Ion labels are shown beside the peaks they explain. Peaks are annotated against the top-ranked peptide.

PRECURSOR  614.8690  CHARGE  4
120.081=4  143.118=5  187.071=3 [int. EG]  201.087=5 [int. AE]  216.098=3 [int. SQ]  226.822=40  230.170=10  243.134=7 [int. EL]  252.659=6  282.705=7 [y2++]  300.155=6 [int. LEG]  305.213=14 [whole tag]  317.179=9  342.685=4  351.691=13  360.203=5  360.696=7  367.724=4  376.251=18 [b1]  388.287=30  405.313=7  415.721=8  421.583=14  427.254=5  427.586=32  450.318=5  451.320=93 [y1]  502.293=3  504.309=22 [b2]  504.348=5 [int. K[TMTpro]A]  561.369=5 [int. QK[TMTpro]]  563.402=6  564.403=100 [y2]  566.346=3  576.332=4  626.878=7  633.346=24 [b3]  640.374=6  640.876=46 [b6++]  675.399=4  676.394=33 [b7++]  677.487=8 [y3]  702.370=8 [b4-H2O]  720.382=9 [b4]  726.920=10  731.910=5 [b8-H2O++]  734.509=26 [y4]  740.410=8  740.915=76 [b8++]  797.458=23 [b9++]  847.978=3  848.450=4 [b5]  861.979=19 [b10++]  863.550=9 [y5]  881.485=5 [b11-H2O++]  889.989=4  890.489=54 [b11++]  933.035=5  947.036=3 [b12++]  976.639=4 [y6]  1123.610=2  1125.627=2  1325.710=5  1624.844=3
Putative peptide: [TMTpro]-AQESQK[TMTpro]AELEGIIK[TMTpro], secure
Theoretical neutral mass: 2455.4468 Da
Explained intensity: 69%
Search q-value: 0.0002
Measured neutral mass: 2455.447 Da

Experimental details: The digestion used trypsin. Instrument of acquisition: Orbitrap Fusion Lumos.